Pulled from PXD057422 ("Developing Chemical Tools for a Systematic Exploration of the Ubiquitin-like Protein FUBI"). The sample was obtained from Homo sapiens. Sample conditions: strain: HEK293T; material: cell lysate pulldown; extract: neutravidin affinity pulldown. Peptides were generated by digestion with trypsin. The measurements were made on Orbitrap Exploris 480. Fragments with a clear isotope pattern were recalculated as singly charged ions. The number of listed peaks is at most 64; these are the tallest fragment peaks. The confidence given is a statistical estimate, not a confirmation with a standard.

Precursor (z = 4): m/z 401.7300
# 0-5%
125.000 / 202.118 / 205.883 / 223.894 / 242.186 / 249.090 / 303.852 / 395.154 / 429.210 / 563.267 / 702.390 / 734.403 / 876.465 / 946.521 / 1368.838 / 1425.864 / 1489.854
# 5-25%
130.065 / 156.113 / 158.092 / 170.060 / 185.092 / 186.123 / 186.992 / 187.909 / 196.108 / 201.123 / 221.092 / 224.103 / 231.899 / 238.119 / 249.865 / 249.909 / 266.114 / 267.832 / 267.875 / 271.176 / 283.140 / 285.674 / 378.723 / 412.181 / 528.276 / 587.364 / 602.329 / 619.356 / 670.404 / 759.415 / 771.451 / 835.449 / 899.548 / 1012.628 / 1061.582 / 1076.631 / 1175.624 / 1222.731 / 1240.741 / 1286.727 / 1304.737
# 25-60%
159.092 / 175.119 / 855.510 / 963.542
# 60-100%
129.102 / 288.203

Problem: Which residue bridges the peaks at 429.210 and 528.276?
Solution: The distance between the peaks is 99.066, which fits the residue mass of valine (V), 99.068.

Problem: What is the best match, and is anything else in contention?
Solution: NGKEVLKTM[+15.9949]WLLR
Assignment confidence: 99%

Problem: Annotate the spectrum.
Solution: 175.119 y1 +R, 288.203 y2 +L, 587.364 y4 +WL, 734.403 y5 +M[+15.9949], 835.449 y6 +T, 963.542 y7 +K, 1076.631 y8 +L, 1304.737 y10 +EV, 1489.854 y12 +GK, 429.210 b4, 528.276 b5 +V, 158.092 y1-NH3, 271.176 y2-NH3, 285.674 y4-NH3(2+), 670.404 y5-CH4SO, 771.451 y6-CH4SO, 899.548 y7-CH4SO, 946.521 y7-NH3, 1012.628 y8-CH4SO, 1240.741 y10-CH4SO, 1286.727 y10-H2O, 1368.838 y11-CH4SO, 1425.864 y12-CH4SO, 283.140 b3-NH3, 412.181 b4-NH3, 186.123 internal GK, 242.186 internal LK, 249.090 internal TM[+15.9949], 563.267 internal KTM[+15.9949]W, 159.092 imm. W

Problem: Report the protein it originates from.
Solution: Avidin (AVD, P02701, Gallus gallus), residues 112 to 124.